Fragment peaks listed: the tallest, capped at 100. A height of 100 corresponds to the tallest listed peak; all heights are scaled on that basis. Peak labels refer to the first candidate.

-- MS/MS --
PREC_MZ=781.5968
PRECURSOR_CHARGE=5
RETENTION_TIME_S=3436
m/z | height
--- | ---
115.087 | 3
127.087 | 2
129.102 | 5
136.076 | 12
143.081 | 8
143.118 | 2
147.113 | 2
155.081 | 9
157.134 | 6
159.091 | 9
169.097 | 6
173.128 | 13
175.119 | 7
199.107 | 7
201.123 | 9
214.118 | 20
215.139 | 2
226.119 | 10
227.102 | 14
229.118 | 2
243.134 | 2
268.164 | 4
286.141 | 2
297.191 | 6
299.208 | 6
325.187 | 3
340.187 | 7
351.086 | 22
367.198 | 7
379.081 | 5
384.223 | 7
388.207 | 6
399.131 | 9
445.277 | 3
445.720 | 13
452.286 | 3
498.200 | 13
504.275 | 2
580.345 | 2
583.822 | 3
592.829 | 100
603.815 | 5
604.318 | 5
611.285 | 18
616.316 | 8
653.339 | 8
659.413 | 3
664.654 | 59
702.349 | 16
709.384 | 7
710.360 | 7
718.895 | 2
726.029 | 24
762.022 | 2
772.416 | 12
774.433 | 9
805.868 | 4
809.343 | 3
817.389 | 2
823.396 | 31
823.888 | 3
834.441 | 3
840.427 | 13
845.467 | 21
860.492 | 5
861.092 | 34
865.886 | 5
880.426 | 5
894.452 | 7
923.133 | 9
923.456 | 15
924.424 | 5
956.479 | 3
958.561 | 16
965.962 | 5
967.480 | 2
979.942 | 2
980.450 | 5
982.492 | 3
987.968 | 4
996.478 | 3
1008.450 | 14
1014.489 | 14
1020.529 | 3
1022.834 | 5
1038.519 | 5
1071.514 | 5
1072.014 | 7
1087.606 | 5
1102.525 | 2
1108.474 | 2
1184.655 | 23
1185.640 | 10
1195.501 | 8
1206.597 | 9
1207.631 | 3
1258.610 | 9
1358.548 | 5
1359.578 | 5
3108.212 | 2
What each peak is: 175.12: y1; 504.28: y4; 388.21: y6²⁺; 445.72: y7²⁺; 805.87: y14²⁺; 996.48: y17²⁺; 664.65: y17³⁺; 702.35: y18³⁺; 726.03: y19³⁺; 823.40: y21³⁺; 861.09: y22³⁺; 923.13: y24³⁺; 155.08: b2; 268.16: b3; 452.29: b5; 580.35: b6; 709.38: b7; 840.43: b8; 1038.52: b10; 987.97: y17-NH3²⁺; 127.09: a2; 136.08: immonium Y
Putative peptide: GPLLAQEMPTVSVLEYALPQRPPQGPEDDRDLSER
Match confidence: near certain
Modified residues: none
Share of listed intensity explained: 30%
Bonds covered: 18 of 34
From protein: Protein PAT1 homolog 1 (PATL1, Q86TB9)
Protein positions: 137-171
Organism: Homo sapiens
Order not fixed by the main ion series: G1-P2, L4-A5, P9-T10, S12-V13, E15-Y16, P19-R21, P22-D28, R30-D31, L32-E34

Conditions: The origin of the sample is Homo sapiens. Protein digestion was performed with trypsin. The fragmentation method was HCD.